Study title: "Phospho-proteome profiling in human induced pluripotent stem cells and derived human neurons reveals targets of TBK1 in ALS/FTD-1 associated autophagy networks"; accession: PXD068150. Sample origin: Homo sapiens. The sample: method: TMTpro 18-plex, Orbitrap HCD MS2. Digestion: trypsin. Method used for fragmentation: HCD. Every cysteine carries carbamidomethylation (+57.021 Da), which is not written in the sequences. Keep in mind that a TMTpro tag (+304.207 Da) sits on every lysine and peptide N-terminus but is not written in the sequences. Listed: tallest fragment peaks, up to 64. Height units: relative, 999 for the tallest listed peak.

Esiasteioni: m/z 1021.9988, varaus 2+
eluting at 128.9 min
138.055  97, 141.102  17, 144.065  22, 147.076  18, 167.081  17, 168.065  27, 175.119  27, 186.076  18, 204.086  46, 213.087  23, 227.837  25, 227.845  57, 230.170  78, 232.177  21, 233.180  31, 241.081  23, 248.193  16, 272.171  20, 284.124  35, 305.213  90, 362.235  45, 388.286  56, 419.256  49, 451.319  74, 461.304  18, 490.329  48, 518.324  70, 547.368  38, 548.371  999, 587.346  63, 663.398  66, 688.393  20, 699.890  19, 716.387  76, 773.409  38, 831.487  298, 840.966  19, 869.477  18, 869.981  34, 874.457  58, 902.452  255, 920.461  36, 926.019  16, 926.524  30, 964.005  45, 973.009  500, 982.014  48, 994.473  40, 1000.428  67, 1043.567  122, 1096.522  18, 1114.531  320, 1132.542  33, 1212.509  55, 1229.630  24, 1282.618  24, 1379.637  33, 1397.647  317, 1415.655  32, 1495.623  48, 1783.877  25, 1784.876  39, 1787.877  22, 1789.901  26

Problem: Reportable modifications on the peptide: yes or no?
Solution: Yes. Modification list: phosphorylation on S4.

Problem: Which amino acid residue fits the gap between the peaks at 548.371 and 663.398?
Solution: The spacing comes out at 115.027. That corresponds to aspartate (D), residue mass 115.027.

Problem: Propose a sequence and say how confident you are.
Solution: GGVS(+79.97)EGEPDPADPK (almost certain, 99%)

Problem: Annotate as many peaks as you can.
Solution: {"int(PD)": 213.09, "int(GEP)": 284.12, "cleaved tag": 305.21, "b1": 362.24, "b2": 419.26, "y1": 451.32, "a3": 490.33, "b3": 518.32, "y2": 548.37, "b4-98": 587.35, "y3": 663.40, "b5-98": 716.39, "b6-98": 773.41, "y5": 831.49, "b7-98": 902.45, "precursor-98(2+)": 973.01, "b7": 1000.43, "y7": 1043.57, "b9-98": 1114.53, "b9": 1212.51, "y9": 1229.63, "b11-98": 1282.62, "b12-98": 1397.65, "b12": 1495.62}

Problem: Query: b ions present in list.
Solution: b1, b2, b3, b7, b9 and b12.